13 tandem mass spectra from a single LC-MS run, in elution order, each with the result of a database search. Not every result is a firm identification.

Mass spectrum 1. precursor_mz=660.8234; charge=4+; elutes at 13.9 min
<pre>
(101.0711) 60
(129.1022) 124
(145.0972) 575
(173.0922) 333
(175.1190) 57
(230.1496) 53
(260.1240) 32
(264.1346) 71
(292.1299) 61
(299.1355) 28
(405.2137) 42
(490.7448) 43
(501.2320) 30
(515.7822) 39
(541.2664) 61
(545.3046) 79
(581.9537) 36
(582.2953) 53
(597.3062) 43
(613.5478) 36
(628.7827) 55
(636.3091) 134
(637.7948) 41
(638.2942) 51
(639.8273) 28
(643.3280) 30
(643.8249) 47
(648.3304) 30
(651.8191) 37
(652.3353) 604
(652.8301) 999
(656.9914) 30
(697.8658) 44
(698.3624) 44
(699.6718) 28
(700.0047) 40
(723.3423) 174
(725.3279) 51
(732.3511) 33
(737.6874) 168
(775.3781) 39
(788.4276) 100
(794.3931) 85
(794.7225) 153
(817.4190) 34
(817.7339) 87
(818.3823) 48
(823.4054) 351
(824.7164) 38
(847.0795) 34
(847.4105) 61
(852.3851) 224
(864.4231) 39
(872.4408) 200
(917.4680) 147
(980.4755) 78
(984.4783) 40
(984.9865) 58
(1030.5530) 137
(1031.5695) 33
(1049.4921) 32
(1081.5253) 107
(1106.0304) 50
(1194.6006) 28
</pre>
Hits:
1. TASGINESHPHDVTITKESPNYSR (99%)
PTMs: none
Formula: C111H174N34O41
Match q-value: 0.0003
Protein's organism: Cellulophaga lytica
Peaks accounted for: 145.0972 is a2, 173.0922 is b2, 175.1190 is y1, 230.1496 is internal TK, 260.1240 is b3, 299.1355 is b4-H2O, 490.7448 is y8^2, 541.2664 is y9^2, 581.9537 is y15^3, 636.3091 is y5, 639.8273 is y11-NH3^2, 648.3304 is y11^2, 697.8658 is y12^2, 698.3624 is y12^2 13C, 699.6718 is y18^3, 700.0047 is y18^3 13C, 723.3423 is y6, 737.6874 is y19^3, 775.3781 is y20^3, 794.3931 is y21^3, 794.7225 is y21^3 13C, 823.4054 is y22^3, 847.0795 is y23^3, 847.4105 is y23^3 13C, 852.3851 is y7, 872.4408 is y15^2, 980.4755 is y8, 984.4783 is y17^2, 984.9865 is y17^2 13C, 1081.5253 is y9, 1106.0304 is y19^2, 1194.6006 is y10

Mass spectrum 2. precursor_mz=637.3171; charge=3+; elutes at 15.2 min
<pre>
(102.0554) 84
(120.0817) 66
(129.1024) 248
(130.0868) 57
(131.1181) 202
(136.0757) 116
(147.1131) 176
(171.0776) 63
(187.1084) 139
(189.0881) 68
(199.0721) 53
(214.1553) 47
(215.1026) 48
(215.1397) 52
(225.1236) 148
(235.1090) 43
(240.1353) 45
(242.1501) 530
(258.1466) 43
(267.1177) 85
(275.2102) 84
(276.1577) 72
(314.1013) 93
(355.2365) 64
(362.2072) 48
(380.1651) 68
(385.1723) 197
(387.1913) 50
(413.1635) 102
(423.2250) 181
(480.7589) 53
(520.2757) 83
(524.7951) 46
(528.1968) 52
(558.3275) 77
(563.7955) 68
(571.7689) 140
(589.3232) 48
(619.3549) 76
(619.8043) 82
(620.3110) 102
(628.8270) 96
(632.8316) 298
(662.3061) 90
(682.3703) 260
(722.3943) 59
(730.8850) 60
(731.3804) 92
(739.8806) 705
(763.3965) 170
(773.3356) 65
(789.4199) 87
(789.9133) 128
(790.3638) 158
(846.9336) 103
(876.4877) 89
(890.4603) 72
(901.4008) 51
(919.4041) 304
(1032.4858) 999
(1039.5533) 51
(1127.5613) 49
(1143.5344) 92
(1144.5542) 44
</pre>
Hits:
1. ESDVDVSETC[+71.0371]KQIEKK at M+1 (90%)
Protein's organism: Cellulophaga lytica
Peaks accounted for: 102.0554 is a1, 129.1024 is y1-H2O, 130.0868 is y1-NH3, 147.1131 is y1, 189.0881 is a2, 199.0721 is b2-H2O, 275.2102 is y2, 314.1013 is b3-H2O, 413.1635 is b4-H2O, 524.7951 is y8^2, 528.1968 is b5-H2O, 589.3232 is y9^2, 632.8316 is y10^2, 682.3703 is y11^2, 730.8850 is y12-H2O^2, 731.3804 is y12-NH3^2, 739.8806 is y12^2, 789.4199 is y13^2, 846.9336 is y14^2, 890.4603 is y15^2

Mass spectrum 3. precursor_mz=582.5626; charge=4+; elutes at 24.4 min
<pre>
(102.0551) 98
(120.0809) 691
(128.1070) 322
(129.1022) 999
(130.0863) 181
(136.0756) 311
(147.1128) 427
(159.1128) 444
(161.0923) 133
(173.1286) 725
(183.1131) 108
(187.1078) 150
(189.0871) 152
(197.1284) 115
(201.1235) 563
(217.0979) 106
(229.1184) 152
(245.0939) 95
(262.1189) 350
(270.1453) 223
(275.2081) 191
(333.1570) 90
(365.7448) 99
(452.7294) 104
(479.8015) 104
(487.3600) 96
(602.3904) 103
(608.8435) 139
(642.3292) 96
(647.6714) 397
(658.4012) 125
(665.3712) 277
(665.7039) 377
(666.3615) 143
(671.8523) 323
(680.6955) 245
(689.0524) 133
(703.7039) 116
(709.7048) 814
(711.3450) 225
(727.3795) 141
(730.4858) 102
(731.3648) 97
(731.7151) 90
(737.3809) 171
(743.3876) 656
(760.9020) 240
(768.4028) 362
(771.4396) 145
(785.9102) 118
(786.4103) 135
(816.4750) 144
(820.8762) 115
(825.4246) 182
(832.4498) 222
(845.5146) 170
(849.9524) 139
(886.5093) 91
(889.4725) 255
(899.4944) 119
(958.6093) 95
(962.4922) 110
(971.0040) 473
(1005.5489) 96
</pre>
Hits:
1. FNAPVVKVEPTEEEVQKQVR at M+1 (80%)
Peaks accounted for: 102.0551 is imm E, 120.0809 is imm F, 245.0939 is b2-NH3, 262.1189 is b2, 333.1570 is b3, 658.4012 is y5, 665.3712 is y17^3, 665.7039 is y17^3 13C, 671.8523 is y11^2, 689.0524 is y18^3, 785.9102 is y13^2, 786.4103 is y13^2 13C, 849.9524 is y14^2, 886.5093 is y7, 899.4944 is y15^2

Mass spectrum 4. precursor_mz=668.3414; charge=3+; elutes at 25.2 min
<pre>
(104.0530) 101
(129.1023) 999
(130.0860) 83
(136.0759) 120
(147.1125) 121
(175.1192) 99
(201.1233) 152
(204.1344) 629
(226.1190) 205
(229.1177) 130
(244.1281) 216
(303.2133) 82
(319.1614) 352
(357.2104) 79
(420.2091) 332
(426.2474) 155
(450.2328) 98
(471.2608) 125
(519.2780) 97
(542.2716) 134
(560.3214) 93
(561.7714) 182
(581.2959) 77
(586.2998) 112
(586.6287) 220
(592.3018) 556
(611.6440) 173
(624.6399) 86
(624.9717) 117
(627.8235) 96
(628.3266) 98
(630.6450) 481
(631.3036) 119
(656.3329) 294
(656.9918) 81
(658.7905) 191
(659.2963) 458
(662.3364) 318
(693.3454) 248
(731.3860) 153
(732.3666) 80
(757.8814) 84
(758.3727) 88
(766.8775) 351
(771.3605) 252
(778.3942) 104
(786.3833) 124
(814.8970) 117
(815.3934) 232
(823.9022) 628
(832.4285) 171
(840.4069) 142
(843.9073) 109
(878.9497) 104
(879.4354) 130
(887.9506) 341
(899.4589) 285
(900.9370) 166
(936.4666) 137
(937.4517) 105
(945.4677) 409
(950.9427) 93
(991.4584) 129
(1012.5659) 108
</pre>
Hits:
1. IDKNFMNQIKDHVTN(+0.98)GK (99%)
PTMs: deamidation on N15
Formula: C86H139N25O28S
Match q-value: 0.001
Protein's organism: Cellulophaga lytica
Peaks accounted for: 104.0530 is imm M, 129.1023 is y1-H2O, 130.0860 is y1-NH3, 147.1125 is y1, 201.1233 is a2, 204.1344 is y2, 229.1177 is b2, 244.1281 is internal DK, 319.1614 is y3, 357.2104 is b3, 420.2091 is y4, 450.2328 is y8^2, 471.2608 is b4, 519.2780 is y5, 592.3018 is y15^3, 627.8235 is y11^2, 628.3266 is y11^2 13C, 630.6450 is y16^3, 656.3329 is y6, 662.3364 is prec-H2O^3, 693.3454 is y12^2, 757.8814 is y13-H2O^2, 758.3727 is y13-NH3^2, 766.8775 is y13^2, 771.3605 is y7, 814.8970 is y14-H2O^2, 815.3934 is y14-NH3^2, 823.9022 is y14^2, 878.9497 is y15-H2O^2, 879.4354 is y15-NH3^2, 887.9506 is y15^2, 899.4589 is y8, 936.4666 is y16-H2O^2, 945.4677 is y16^2, 991.4584 is b8

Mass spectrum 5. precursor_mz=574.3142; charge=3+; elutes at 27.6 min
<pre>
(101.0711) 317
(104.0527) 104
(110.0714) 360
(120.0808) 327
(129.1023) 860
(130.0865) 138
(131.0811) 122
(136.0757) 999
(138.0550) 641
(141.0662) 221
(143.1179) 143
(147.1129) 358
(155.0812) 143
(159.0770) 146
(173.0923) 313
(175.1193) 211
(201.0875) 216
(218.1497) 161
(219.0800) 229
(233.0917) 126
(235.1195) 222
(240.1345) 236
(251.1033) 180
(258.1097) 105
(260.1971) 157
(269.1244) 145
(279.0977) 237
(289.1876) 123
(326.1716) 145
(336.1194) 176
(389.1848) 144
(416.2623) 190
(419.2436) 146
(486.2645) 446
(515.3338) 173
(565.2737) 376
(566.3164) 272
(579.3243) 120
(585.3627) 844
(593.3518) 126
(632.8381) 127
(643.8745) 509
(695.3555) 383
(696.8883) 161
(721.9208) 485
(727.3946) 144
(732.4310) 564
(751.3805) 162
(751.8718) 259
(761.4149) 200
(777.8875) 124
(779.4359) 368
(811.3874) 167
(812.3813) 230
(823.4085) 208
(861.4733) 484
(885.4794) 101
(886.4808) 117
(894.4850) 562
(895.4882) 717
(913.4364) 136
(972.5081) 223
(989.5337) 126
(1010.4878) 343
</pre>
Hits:
1. YDGVTASNRLEILAAK (99%)
PTMs: none
Formula: C75H125N21O25
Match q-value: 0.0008
Protein's organism: Cellulophaga lytica
Peaks accounted for: 129.1023 is y1-H2O, 130.0865 is y1-NH3, 136.0757 is imm Y, 147.1129 is y1, 218.1497 is y2, 251.1033 is a2, 279.0977 is b2, 289.1876 is y3, 336.1194 is b3, 593.3518 is y11^2, 643.8745 is y12^2, 721.9208 is y14^2, 779.4359 is y15^2

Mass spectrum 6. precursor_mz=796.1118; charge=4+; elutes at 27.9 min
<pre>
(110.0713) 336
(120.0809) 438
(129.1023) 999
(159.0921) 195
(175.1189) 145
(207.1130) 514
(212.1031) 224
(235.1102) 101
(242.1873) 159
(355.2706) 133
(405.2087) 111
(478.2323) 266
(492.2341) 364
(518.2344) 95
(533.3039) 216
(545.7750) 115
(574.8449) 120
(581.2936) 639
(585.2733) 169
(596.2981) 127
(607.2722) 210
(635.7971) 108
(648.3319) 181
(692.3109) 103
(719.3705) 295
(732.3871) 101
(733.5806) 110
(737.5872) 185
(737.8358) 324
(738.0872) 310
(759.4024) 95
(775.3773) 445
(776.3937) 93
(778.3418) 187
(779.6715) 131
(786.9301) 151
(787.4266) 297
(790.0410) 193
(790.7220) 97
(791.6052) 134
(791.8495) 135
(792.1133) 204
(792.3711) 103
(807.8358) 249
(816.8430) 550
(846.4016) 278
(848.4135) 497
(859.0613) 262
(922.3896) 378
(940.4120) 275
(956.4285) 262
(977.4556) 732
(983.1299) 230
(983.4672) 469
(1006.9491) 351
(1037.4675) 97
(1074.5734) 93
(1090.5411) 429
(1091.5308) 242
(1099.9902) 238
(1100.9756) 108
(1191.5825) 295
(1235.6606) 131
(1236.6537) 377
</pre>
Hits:
1. SFKDEPAAHWTCDGSPNFTLEEADKTER (90%)
Protein's organism: Cellulophaga lytica
Peaks accounted for: 110.0713 is imm H, 120.0809 is imm F, 159.0921 is imm W, 175.1189 is y1, 207.1130 is a2, 212.1031 is internal PN, 235.1102 is b2, 405.2087 is y3, 478.2323 is b4, 492.2341 is b9^2, 533.3039 is y4, 545.7750 is y9^2, 585.2733 is b10^2, 596.2981 is y10^2, 607.2722 is b5, 635.7971 is b11^2, 648.3319 is y5, 719.3705 is y6, 737.5872 is y26^4, 737.8358 is y26^4 13C, 738.0872 is y26^4 13C2, 791.6052 is prec-H2O^4, 791.8495 is prec-NH3^4, 807.8358 is b15-H2O^2, 816.8430 is b15^2, 846.4016 is b8, 848.4135 is y7, 859.0613 is y23^3, 922.3896 is b17^2, 940.4120 is y25^3, 956.4285 is y17^2, 977.4556 is y8, 983.4672 is b9, 1006.9491 is y18^2, 1090.5411 is y9, 1099.9902 is y19^2, 1191.5825 is y10

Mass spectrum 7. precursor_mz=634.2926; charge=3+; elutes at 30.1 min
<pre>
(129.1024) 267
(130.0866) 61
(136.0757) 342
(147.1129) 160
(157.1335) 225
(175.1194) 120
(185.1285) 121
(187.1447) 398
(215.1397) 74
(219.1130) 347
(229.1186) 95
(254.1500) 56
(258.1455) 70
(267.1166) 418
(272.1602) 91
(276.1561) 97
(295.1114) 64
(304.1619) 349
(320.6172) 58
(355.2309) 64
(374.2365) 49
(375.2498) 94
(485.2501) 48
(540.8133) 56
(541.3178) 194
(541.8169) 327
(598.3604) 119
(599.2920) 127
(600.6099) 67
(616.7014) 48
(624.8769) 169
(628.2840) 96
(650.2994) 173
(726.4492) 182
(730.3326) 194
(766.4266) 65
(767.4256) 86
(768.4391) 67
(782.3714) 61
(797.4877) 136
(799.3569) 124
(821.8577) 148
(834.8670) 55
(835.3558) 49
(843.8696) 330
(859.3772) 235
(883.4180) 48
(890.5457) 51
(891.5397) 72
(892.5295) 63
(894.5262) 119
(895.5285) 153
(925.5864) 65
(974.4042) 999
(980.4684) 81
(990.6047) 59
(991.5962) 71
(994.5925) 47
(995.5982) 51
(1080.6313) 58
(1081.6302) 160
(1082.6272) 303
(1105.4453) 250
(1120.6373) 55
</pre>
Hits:
1. TLGAGSDPIAPTSYIDER and a calcium ion in place of two protons (+37.947 Da), position not fixed by the fragments (40%)
Peaks accounted for: 136.0757 is imm Y, 175.1194 is y1, 187.1447 is a2, 215.1397 is b2, 254.1500 is b3-H2O, 272.1602 is b3, 304.1619 is y2, 600.6099 is y17^3, 628.2840 is prec-H2O^3, 782.3714 is y6, 834.8670 is y16-H2O^2, 835.3558 is y16-NH3^2, 843.8696 is y16^2, 883.4180 is y7, 980.4684 is y8

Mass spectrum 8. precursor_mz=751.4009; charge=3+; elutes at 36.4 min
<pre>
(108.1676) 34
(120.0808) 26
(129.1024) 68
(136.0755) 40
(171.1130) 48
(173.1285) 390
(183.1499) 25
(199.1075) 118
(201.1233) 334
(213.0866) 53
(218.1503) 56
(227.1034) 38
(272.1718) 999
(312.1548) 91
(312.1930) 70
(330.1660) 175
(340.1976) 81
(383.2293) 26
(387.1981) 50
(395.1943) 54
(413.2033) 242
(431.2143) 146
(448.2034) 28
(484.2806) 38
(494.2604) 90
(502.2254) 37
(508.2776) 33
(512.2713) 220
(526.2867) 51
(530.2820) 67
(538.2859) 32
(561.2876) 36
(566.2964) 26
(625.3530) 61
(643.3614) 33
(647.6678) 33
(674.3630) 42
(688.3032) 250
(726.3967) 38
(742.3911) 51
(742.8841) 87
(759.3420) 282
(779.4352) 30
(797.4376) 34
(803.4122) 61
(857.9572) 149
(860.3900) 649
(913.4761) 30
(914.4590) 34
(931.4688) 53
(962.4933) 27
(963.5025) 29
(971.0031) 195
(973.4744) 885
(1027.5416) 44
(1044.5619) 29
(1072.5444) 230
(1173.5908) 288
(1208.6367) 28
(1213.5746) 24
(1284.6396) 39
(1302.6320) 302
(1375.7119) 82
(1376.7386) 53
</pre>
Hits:
1. TPLPEPNKPAYIQELIDDAK (99%)
PTMs: none
Formula: C102H162N24O33
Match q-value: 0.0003
Protein's organism: Cellulophaga lytica
Peaks accounted for: 129.1024 is y1-H2O, 136.0755 is imm Y, 171.1130 is a2, 199.1075 is b2, 201.1233 is y2-NH3, 218.1503 is y2, 312.1930 is b3, 448.2034 is y4, 538.2859 is b5, 561.2876 is y5, 647.6678 is y17^3, 674.3630 is y6, 803.4122 is y7, 857.9572 is y15^2, 913.4761 is y8-H2O, 914.4590 is y8-NH3, 931.4688 is y8, 962.4933 is y17-NH3^2, 971.0031 is y17^2, 1027.5416 is y18^2, 1044.5619 is y9, 1208.6367 is b11, 1375.7119 is y12

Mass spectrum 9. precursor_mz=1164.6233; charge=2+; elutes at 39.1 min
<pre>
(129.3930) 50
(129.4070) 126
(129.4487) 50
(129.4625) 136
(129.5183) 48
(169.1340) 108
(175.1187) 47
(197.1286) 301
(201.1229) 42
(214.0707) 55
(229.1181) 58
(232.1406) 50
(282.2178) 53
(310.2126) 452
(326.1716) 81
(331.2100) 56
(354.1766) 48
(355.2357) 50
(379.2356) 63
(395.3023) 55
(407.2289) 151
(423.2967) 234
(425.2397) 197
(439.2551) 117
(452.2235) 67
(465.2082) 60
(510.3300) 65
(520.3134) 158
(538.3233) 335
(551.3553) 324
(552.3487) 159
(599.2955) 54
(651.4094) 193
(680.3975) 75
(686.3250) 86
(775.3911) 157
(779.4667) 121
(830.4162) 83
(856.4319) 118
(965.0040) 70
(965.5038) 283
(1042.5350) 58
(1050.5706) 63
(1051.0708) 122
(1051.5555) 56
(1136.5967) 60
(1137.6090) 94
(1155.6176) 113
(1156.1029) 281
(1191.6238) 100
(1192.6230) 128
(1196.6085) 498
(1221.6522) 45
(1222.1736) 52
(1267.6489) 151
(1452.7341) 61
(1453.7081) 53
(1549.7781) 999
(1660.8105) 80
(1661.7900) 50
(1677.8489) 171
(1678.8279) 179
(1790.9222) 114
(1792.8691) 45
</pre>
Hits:
1. GIIDKLFFSDQRYNLGEVGR at M+1 (80%)
Peaks accounted for: 175.1187 is y1, 232.1406 is y2, 331.2100 is y3, 965.0040 is y16^2, 965.5038 is y16^2 13C, 1136.5967 is b10, 1137.6090 is b10 13C, 1191.6238 is y10, 1192.6230 is y10 13C

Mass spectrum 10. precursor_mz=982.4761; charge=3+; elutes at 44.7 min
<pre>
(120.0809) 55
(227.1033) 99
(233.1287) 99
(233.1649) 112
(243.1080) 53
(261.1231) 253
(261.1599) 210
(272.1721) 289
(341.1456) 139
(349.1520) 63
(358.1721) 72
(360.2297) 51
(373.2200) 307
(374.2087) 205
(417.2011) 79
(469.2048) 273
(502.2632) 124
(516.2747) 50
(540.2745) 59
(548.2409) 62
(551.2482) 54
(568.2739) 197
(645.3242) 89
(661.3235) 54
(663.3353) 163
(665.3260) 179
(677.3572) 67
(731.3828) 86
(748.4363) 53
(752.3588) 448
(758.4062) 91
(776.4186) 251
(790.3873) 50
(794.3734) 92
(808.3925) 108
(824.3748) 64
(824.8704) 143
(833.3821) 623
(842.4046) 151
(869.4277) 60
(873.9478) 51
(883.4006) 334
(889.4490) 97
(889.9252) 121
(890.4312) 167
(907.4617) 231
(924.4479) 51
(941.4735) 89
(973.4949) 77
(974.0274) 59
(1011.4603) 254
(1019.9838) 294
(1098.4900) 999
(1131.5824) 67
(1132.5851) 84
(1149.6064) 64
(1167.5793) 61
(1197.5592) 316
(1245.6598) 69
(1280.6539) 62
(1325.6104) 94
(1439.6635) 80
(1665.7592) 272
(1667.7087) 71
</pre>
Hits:
1. LFVSSELMPYLPENQVSQMSYETPR (99%)
PTMs: none
Formula: C131H201N31O42S2
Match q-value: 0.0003
Protein's organism: Cellulophaga lytica
Peaks accounted for: 120.0809 is imm F, 227.1033 is internal PE, 233.1287 is internal PY-CO, 233.1649 is a2, 243.1080 is internal NQ, 261.1231 is internal PY, 261.1599 is b2, 272.1721 is y2, 341.1456 is internal PEN, 360.2297 is b3, 373.2200 is y3, 374.2087 is internal PYL, 417.2011 is internal SSEL, 469.2048 is internal PENQ, 502.2632 is y4, 568.2739 is internal PENQV, 645.3242 is b6-H2O, 663.3353 is b6, 665.3260 is y5, 752.3588 is y6, 758.4062 is b7-H2O, 776.4186 is b7, 824.3748 is y14-H2O^2, 824.8704 is y14-NH3^2, 833.3821 is y14^2, 883.4006 is y7, 889.4490 is b8-H2O, 889.9252 is y15^2, 890.4312 is y15^2 13C, 907.4617 is b8, 1011.4603 is y8, 1019.9838 is y17^2, 1098.4900 is y9, 1167.5793 is b10, 1197.5592 is y10, 1280.6539 is b11, 1325.6104 is y11, 1439.6635 is y12, 1665.7592 is y14

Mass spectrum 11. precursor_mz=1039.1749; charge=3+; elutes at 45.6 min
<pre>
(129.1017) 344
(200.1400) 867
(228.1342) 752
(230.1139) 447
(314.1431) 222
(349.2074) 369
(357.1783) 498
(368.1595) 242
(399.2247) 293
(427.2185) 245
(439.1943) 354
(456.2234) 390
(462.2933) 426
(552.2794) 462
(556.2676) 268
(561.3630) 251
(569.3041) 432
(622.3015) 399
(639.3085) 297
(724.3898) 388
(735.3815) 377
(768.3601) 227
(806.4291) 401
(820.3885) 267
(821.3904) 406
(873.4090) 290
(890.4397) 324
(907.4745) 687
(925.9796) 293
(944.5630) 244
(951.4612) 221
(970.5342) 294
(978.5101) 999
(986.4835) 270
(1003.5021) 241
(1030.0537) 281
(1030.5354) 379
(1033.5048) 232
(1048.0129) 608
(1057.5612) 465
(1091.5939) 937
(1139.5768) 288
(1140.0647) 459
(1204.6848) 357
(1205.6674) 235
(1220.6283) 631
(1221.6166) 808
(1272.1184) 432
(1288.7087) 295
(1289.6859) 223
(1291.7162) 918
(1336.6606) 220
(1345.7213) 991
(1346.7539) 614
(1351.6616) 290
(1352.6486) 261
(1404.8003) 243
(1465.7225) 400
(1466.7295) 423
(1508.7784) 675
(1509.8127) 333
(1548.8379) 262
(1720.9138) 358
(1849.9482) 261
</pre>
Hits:
1. QTTLETYALGDIDEVNMYSFVNATYKK at M+1 (90%)
PTMs: none
Formula: C139H212N32O47S
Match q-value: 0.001
Protein's organism: Cellulophaga lytica
Peaks accounted for: 129.1017 is y1-H2O, 230.1139 is b2, 427.2185 is b4-NH3, 556.2676 is b5-NH3, 724.3898 is y6, 806.4291 is y7-NH3, 820.3885 is b7-NH3, 821.3904 is b7-NH3 13C, 890.4397 is b8-H2O, 970.5342 is y8, 1003.5021 is b9-H2O, 1057.5612 is y9, 1139.5768 is y20^2, 1220.6283 is y10, 1351.6616 is y11, 1465.7225 is y12, 1466.7295 is y12 13C

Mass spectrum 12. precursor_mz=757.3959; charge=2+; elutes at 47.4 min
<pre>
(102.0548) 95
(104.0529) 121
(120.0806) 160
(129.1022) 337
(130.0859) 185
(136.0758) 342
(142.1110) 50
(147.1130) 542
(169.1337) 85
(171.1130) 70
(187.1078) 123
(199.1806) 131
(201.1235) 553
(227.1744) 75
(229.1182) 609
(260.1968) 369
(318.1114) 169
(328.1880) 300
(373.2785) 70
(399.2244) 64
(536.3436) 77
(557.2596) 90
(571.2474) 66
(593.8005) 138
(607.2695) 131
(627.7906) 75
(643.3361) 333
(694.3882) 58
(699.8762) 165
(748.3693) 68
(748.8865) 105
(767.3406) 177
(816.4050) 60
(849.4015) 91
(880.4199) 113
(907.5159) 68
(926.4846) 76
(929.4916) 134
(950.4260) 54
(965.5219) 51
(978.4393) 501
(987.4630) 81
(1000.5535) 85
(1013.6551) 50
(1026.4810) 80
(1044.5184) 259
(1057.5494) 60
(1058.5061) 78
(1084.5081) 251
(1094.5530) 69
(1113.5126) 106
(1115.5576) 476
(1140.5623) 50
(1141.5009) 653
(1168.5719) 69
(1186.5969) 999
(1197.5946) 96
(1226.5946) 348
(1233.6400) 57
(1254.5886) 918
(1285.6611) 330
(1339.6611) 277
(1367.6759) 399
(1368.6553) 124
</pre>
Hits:
1. DLVAADLEEYLIK with a sodium ion in place of a proton (+21.982 Da) (unlocalised) (90%)
Protein's organism: Cellulophaga lytica
Peaks accounted for: 102.0548 is imm E, 129.1022 is y1-H2O, 130.0859 is y1-NH3, 136.0758 is imm Y, 147.1130 is y1, 171.1130 is internal VA, 199.1806 is internal LI-CO, 201.1235 is a2, 227.1744 is internal LI, 229.1182 is b2, 260.1968 is y2, 328.1880 is b3, 373.2785 is y3, 399.2244 is b4, 536.3436 is y4, 593.8005 is y10^2, 643.3361 is y11^2, 699.8762 is y12^2, 748.8865 is prec-NH3^2, 816.4050 is y6, 849.4015 is b8, 929.4916 is y7, 978.4393 is b9, 1044.5184 is y8, 1113.5126 is a10, 1115.5576 is y9, 1141.5009 is b10, 1168.5719 is y10-H2O, 1186.5969 is y10, 1226.5946 is a11, 1254.5886 is b11, 1285.6611 is y11, 1367.6759 is b12

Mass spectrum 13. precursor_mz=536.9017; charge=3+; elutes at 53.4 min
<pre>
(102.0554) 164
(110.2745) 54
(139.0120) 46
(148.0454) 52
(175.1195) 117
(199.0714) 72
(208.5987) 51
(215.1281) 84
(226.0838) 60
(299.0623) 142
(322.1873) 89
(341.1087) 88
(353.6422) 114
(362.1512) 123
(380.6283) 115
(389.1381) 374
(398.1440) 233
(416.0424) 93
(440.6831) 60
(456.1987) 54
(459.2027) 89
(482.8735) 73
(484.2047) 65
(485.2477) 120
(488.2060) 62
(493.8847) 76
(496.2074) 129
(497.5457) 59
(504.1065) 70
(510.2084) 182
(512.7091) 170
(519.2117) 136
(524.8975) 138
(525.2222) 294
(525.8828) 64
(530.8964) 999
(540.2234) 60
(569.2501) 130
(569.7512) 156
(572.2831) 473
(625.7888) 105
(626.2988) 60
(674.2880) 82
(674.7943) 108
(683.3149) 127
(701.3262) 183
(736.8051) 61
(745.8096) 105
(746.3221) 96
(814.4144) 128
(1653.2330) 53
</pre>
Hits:
1. ENDILGDLESYFR plus a calcium ion in place of two protons (+37.947 Da), site not determined (90%)
Protein's organism: Cellulophaga lytica
Peaks accounted for: 102.0554 is a1, 175.1195 is y1, 226.0838 is b2-H2O, 322.1873 is y2, 341.1087 is b3-H2O, 484.2047 is y7^2, 485.2477 is y3, 493.8847 is y12^3, 512.7091 is y8^2, 530.8964 is prec-H2O^3, 569.2501 is y9^2, 569.7512 is y9^2 13C, 572.2831 is y4, 625.7888 is y10^2, 674.2880 is y11-H2O^2, 674.7943 is y11-NH3^2, 683.3149 is y11^2, 701.3262 is y5, 814.4144 is y6

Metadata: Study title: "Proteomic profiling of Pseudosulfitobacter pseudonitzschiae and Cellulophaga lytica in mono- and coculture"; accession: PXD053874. Organisms in this study: Cellulophaga lytica and Pseudosulfitobacter pseudonitzschiae. Sample details: material: cells from agar colonies; medium: RMAR agar (1.2% agar). The enzyme used for digestion was trypsin. Mass spectrometer: Orbitrap Exploris 480. Fragmentation method: HCD.